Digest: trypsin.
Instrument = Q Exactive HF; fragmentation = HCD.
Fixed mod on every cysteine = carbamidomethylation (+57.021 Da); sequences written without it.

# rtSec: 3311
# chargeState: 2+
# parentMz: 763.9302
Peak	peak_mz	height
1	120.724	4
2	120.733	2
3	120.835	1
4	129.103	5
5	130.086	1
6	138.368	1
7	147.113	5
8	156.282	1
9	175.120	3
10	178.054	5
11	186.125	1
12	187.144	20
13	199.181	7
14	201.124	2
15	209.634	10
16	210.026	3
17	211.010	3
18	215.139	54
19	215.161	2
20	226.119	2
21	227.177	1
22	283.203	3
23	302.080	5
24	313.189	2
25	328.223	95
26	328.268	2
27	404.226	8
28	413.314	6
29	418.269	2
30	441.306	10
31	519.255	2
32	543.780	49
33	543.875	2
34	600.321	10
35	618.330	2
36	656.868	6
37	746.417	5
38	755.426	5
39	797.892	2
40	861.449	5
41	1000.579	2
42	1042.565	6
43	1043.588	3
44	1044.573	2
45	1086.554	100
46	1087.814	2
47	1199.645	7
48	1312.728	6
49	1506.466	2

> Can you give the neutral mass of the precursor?
By the relation M = (m/z − 1.00728) × 2, M is 1525.846 Da.

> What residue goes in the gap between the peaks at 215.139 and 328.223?
Subtraction gives 113.084, which matches the residue mass of leucine or isoleucine (L/I) (113.084).

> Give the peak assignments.
1086.554 [y9], 328.223 [b3], 215.139 [b2], 543.780 [y9^2], 187.144 [a2], 441.306 [b4], 600.321 [y10^2], 404.226 [y3], 199.181 [int. IL-CO], 1199.645 [y10], 656.868 [y11^2], 1312.728 [y11], 413.314 [a4], 861.449 [y7], 746.417 [y6], 755.426 [precursor-NH3^2], 175.120 [y1], 519.255 [y4], 618.330 [y5], 226.119 [int. PQ], 227.177 [int. IL]

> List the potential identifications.
TILIPQDKVDQTR (near certain)

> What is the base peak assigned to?
m/z 1086.554 = y9; the last 9 residues (PQDKVDQTR), charge 1+.

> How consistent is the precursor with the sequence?
Computed m/z 763.9305, giving -0.4 ppm error.